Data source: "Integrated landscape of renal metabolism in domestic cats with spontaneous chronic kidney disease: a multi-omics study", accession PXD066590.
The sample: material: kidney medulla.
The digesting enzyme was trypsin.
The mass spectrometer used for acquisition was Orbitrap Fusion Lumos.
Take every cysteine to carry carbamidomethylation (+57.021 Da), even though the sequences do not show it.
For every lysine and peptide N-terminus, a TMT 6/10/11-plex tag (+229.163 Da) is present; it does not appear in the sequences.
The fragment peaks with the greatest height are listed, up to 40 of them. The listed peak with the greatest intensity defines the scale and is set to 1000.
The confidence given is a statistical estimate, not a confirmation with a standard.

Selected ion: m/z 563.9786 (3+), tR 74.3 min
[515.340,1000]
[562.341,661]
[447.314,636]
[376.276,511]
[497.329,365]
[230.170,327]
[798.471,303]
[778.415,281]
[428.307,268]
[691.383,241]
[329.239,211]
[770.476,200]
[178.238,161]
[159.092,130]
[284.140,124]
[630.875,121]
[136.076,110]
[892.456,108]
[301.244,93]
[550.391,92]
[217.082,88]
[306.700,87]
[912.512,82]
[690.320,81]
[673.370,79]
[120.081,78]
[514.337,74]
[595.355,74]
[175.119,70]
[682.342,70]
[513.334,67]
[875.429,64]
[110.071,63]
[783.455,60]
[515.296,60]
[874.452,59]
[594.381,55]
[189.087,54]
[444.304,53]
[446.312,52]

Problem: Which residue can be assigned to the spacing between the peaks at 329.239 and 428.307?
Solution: For a gap of 99.068, the match is valine (V), with residue mass 99.068.

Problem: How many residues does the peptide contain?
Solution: It contains 11 residues.

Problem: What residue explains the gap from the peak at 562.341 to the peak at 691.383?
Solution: That is a gap of 129.042, so it matches glutamate (E) (residue mass 129.043).

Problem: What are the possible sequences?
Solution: VVSPWNSEDAK (99%)

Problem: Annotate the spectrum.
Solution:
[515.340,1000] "b3"
[562.341,661] "y3"
[447.314,636] "y2"
[376.276,511] "y1"
[497.329,365] "b3-H2O"
[230.170,327] "intact tag"
[798.471,303] "b5"
[778.415,281] "y5"
[428.307,268] "b2"
[691.383,241] "y4"
[329.239,211] "b1"
[770.476,200] "a5"
[178.238,161] "?"
[159.092,130] "imm W"
[284.140,124] "int. PW"
[630.875,121] "?"
[136.076,110] "?"
[892.456,108] "y6"
[301.244,93] "a1"
[550.391,92] "?"
[217.082,88] "int. SE"
[306.700,87] "?"
[912.512,82] "b6"
[690.320,81] "?"
[673.370,79] "y4-H2O"
[120.081,78] "?"
[514.337,74] "?"
[595.355,74] "?"
[175.119,70] "?"
[682.342,70] "?"
[513.334,67] "?"
[875.429,64] "y6-NH3"
[110.071,63] "?"
[783.455,60] "?"
[515.296,60] "?"
[874.452,59] "y6-H2O"
[594.381,55] "b4-H2O"
[189.087,54] "int. SE-CO"
[444.304,53] "?"
[446.312,52] "?"

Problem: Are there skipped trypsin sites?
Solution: No missed cleavages.

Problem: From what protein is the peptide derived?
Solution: Pyruvate dehydrogenase E1 component subunit beta (PDHB, A0ABI7YSZ8), residues 174 to 184.

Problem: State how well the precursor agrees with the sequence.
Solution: theoretical_mz=563.9786; error=0.0 ppm.

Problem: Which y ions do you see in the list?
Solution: y1, y2, y3, y4, y5 and y6.